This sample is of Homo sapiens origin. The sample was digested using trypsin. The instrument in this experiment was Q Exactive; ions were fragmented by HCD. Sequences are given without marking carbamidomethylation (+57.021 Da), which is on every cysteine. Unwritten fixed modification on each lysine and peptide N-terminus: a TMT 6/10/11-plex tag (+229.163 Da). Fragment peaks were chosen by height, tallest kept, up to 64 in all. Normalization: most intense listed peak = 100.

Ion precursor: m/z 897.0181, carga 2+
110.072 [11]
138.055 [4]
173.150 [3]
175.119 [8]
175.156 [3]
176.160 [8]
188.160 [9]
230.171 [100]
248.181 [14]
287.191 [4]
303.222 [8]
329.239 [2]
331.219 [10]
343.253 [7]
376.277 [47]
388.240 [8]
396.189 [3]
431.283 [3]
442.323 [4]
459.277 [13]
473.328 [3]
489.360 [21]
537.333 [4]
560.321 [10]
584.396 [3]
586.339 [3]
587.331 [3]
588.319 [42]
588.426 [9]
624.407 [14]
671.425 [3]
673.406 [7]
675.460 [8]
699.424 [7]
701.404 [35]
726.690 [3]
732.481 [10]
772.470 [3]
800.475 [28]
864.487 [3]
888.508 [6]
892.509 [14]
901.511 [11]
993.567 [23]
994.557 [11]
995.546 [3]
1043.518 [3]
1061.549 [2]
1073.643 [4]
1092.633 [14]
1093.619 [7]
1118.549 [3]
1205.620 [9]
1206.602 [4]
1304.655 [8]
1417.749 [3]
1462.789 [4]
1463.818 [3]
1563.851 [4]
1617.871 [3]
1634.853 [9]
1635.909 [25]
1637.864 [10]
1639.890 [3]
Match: TGAELVTCGSVLK
ID confidence: 0.99
Mods: only the fixed ones; Chemical formula: C72[13C]8H139N17[15N]2O24S; Monoisotopic mass: 1792.0170 Da; Matched intensity: 68%; Backbone bonds with an ion: 12 of 12; Protein match: Stromal cell-derived factor 2-like protein 1 (SDF2L1, Q9HCN8); Protein's organism: Homo sapiens; Observed mass: 1792.022 Da; Order taken from the database: none
Peak assignments: 230.17: tag ion, 303.22: a1, 331.22: b1, 376.28: y1, 388.24: b2, 431.28: a3, 459.28: b3, 489.36: y2, 560.32: a4, 588.32: b4, 588.43: y3, 673.41: a5, 675.46: y4, 701.40: b5, 732.48: y5, 800.48: b6, 888.51: p-NH3 2+, 892.51: y6, 901.51: b7, 993.57: y7, 1061.55: b8, 1092.63: y8, 1205.62: b10, 1304.66: b11, 1417.75: b12, 1462.79: y12